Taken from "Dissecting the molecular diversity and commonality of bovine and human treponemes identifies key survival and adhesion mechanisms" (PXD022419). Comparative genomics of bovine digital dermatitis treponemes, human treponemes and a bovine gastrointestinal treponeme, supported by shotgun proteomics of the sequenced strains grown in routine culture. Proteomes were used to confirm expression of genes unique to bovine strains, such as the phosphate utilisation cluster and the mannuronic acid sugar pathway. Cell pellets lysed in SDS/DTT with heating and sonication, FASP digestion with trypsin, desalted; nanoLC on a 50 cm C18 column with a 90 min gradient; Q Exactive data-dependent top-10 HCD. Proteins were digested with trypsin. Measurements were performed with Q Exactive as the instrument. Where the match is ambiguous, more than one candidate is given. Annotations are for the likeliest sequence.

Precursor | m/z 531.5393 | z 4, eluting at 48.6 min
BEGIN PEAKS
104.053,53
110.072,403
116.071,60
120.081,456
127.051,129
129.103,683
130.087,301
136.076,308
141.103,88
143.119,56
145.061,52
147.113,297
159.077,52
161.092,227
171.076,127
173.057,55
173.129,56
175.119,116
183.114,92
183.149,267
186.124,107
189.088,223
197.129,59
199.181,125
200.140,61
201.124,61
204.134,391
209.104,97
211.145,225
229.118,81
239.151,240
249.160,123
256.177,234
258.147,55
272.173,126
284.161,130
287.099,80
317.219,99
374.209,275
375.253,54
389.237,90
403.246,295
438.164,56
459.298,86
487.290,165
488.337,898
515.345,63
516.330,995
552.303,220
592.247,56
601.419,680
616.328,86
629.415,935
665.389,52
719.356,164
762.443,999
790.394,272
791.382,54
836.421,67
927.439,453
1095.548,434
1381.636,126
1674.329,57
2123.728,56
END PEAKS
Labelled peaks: y_1 at 147.113 | y_2 at 204.134 | y_3 at 317.219 | y_7 at 719.356 | y_8 at 790.394 | y_11 at 1095.548 | y_14 at 1381.636 | b_2 at 256.177 | b_3 at 403.246 | b_4 at 516.330 | b_5 at 629.415 | y_1-18 at 129.103 | y_1-17 at 130.087 | y_2-18 at 186.124 | b_2-17 at 239.151 | a_3 at 375.253 | a_4 at 488.337 | a_5 at 601.419 | GS-18 internal at 127.051 | GS internal at 145.061 | DG internal at 173.057 | SL-28 internal at 173.129 | SL-18 internal at 183.114 | SL internal at 201.124 | AH internal at 209.104 | ID internal at 229.118 | GSL internal at 258.147 | DGN internal at 287.099 | Imm-H at 110.072 | Imm-F at 120.081
Hits:
#1 VRFIIIDGNPAHAEEGSLGK 0.99
PTMs: none; Theoretical neutral mass: 2122.1171 Da; Intensity explained: 63%; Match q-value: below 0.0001
Further peaks fit a co-eluting peptide: TSLPIYLEK [z=2] - b_2 at 189.088 | y_3 at 389.237 | y_4 at 552.303 | y_5 at 665.389 | y_6 at 762.443